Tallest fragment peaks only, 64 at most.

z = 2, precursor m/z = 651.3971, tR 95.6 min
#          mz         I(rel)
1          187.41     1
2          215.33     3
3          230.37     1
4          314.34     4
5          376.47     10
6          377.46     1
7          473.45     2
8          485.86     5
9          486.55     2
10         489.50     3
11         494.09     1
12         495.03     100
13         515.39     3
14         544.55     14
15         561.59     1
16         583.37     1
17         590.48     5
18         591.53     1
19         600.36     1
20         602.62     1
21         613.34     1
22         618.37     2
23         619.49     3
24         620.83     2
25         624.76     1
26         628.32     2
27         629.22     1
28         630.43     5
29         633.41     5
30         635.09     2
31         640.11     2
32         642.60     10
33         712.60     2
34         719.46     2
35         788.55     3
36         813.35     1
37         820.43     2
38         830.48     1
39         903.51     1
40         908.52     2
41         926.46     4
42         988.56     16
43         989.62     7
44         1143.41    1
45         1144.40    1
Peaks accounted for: {"376.47": "y1 +K[TMT6plex]", "489.50": "y2 +I", "590.48": "y3 +T", "719.46": "y4 +E", "988.56": "y7 +PAT", "495.03": "y7^2+", "544.55": "y8^2+ +V", "215.33": "b2 +TL", "314.34": "b3 +V", "712.60": "b7", "926.46": "b9 +TI", "485.86": "y7-H2O^2+", "642.60": "parent-H2O^2+", "377.46": "y1 13C", "591.53": "y3 13C", "989.62": "y7 13C"}
Candidates:
  TLVPATETIK[TMT6plex] (high, 99%)
Formula: C56[13C]4H105N12[15N]O18
Precursor mass error: -0.7 ppm
Matched intensity: 77%
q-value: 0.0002
Protein match: Prosaposin (Psap, Q61207)
Location: 283-292
Protein's organism: Mus musculus
Order taken from the database: T1-L2, P4-T6

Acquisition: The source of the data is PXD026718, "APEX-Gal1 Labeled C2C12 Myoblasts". The sample derives from Mus musculus. Sample conditions: strain: C2C12; material: myoblast cells; treatment: APEX-galectin-1 proximity labeling; extract: streptavidin enrichment of biotinylated proteins. The proteins were cleaved with trypsin. Instrument: Orbitrap Fusion (fragmentation by CID). Low-resolution MS/MS; allow 0.5 m/z on fragment masses.